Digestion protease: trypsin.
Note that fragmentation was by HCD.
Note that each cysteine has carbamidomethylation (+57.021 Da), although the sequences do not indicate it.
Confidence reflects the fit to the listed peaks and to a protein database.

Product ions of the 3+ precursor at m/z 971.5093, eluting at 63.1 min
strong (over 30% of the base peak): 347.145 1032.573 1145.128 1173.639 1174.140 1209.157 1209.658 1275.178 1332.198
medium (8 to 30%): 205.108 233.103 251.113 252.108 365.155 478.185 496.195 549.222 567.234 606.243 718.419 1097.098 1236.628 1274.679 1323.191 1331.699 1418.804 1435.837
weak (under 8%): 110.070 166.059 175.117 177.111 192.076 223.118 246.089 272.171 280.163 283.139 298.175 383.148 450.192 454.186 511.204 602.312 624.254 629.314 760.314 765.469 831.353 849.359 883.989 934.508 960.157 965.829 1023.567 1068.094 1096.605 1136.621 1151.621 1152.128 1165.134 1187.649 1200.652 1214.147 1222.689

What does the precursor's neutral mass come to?
That works out to 2911.506 Da: (m/z − 1.00728) × 3.

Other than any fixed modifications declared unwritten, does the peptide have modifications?
Yes, the peptide bears acetylation on the N-terminus.

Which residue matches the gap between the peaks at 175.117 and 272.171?
Measured gap 97.054 versus residue mass 97.053: a match to proline (P).

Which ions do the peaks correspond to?
y1 +R (175.117); y2 +P (272.171); y12 (1435.837); y12(2+) (718.419); y15(2+) +TTE (883.989); y16(2+) +T (934.508); y18(2+) +PV (1032.573); y19(2+) +A (1068.094); y20(2+) +G (1096.605); y21(2+) +P (1145.128); y22(2+) +G (1173.639); y23(2+) +A (1209.157); y24(2+) +M (1274.679); y25(2+) +N (1331.699); b2 +(+42.01)-AH (251.113); b3 +N (365.155); b4 +M (496.195); b5 +A (567.234); b6 +G (624.254); b9 +PGA (849.359); y6-17 (765.469); y10-17 (1222.689); y12-17 (1418.804); y18-18(2+) (1023.567); y21-17(2+) (1136.621); y22-17(2+) (1165.134); y23-17(2+) (1200.652); y25-17(2+) (1323.191); b2-18 (233.103); b3-18 (347.145); b4-18 (478.185); b5-18 (549.222); b6-18 (606.243); b8-18 (760.314); b9-18 (831.353); a2 (223.118); prec-17(3+) (965.829); internal NM (246.089); internal HN (252.108); internal PVT-18 (280.163); internal AGPG (283.139); internal PVT (298.175); internal HNM (383.148); internal HNMA (454.186); internal PVTTTE (629.314); imm(H) (110.070); y20(2+)+i (1097.098); y22(2+)+i (1174.140); y23(2+)+i (1209.658); y24(2+)+i (1275.178); y25(2+)+i (1332.198)

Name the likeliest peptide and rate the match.
1. (+42.01)-AHNMAGPGAPVTTTEPVTVQEILQRPR, probability 99%

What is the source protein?
Myosin-binding protein C, cardiac-type (MYBPC3, Q14896), residues 946 to 972.

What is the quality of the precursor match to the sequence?
Expected m/z 971.5064; deviation +3.0 ppm.

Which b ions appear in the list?
b2, b3, b4, b5, b6 and b9.